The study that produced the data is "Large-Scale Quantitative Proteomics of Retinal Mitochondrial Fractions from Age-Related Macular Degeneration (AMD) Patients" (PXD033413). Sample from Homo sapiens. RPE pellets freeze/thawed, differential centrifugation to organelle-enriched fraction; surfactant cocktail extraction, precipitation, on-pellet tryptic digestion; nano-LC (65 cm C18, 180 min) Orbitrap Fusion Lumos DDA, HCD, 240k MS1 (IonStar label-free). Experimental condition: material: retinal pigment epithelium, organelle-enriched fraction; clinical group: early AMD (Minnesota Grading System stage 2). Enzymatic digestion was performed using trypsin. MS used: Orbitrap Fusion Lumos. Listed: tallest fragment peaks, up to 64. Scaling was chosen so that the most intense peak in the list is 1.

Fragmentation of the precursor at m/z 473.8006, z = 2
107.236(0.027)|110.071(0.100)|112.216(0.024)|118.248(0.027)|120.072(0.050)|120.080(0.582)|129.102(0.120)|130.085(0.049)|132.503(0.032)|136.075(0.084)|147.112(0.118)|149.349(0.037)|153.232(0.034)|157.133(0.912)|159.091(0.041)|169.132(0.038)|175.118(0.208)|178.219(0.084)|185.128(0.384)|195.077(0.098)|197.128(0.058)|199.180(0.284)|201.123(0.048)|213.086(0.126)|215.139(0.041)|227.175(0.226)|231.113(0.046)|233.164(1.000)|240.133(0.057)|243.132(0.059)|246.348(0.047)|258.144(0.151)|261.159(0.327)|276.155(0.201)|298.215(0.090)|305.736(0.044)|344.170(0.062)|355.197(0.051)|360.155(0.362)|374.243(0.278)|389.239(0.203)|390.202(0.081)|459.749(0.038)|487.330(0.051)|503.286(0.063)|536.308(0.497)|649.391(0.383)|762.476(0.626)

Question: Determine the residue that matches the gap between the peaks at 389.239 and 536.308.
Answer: Spacing 147.069 -> phenylalanine (F), residue mass 147.068.

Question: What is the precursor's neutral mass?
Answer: The m/z less the proton mass (1.00728), all multiplied by 2, is 945.587 Da.

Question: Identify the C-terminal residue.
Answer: K, lysine.

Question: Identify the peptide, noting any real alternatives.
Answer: ALLIFLEK
Conf.: firm, 99%
Also possible: none in contention

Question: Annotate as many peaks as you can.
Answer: imm F (120.080) | y1-H2O (129.102) | y1-NH3 (130.085) | y1 (147.112) | a2 (157.133) | b2 (185.128) | int LL-CO (199.180) | int LE-CO (215.139) | int LL (227.175) | int IF-CO (233.164) | int LE (243.132) | y2-H2O (258.144) | int IF (261.159) | y2 (276.155) | b3 (298.215) | int LIF (374.243) | y3 (389.239) | int FLE (390.202) | int LLIF (487.330) | int IFLE (503.286) | y4 (536.308) | y5 (649.391) | y6 (762.476)

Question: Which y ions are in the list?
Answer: y1, y2, y3, y4, y5 and y6.

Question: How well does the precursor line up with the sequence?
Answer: m/z calculated: 473.8022. Resulting error: -3.4 ppm.

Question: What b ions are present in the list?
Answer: b2 and b3.